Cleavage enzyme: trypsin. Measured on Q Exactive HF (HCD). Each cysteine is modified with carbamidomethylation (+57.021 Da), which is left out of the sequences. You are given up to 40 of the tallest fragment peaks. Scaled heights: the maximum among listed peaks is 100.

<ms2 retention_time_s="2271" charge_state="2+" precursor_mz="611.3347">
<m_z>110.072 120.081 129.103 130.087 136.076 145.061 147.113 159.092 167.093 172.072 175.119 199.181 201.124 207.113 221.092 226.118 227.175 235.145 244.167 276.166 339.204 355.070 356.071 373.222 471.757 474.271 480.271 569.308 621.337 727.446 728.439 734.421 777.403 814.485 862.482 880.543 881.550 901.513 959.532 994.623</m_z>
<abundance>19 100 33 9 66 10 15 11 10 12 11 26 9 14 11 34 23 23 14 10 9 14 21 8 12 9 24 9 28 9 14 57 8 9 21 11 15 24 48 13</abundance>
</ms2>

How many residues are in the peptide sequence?
Number of residues: 10.

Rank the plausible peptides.
YVPQLFTPTR
Estimated probability: 99%

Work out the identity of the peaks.
imm. F = 120.081; imm. Y = 136.076; y6 = 734.421; y8 = 959.532; int(PQ) = 226.118; y5 = 621.337; y8^2+ = 480.271; a2 = 235.145; y7 = 862.482; y8-17^2+ = 471.757; y1 = 175.119; y2 = 276.166; int(PQL) = 339.204; y4 = 474.271; y3 = 373.222

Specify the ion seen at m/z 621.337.
The ion y5 gives the peak at m/z 621.337; it corresponds to the last 5 residues (FTPTR), charge 1+.

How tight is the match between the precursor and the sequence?
Error in ppm: -0.4 (calculated m/z 611.3350).

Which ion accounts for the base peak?
What appears at m/z 120.081 is imm. F, namely the immonium ion of phenylalanine.